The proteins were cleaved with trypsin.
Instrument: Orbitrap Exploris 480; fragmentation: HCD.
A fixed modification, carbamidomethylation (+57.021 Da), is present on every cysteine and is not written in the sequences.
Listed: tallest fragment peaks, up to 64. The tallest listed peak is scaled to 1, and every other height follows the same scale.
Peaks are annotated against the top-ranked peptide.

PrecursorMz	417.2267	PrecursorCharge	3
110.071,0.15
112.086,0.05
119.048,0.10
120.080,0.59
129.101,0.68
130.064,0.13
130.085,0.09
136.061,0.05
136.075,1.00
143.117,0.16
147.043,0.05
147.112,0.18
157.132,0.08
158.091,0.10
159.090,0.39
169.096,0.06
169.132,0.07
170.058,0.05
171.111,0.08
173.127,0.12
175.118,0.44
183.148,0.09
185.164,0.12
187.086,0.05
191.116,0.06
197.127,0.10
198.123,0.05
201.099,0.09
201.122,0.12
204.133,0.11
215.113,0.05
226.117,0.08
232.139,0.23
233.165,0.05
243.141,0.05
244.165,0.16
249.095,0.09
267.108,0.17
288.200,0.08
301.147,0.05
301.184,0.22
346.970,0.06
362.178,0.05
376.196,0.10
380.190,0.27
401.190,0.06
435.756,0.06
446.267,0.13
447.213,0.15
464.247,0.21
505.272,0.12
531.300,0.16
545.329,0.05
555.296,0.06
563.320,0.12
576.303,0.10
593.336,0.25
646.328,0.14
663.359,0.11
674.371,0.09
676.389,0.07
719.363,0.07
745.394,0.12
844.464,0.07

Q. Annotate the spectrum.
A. 136.075 immonium Y, 175.118 y1, 159.090 immonium W, 232.139 y2, 531.300 y4, 646.328 y5, 745.394 y6, 505.272 b4, 158.091 y1-NH3, 201.099 y3-NH3²⁺, 844.464 y7, 719.363 b6, 401.190 y3-NH3, 112.086 immonium R-NH3, 215.113 y2-NH3

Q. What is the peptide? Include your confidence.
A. YNKVVDIWGR
Estimated confidence: 99%

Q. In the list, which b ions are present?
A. b4 and b6.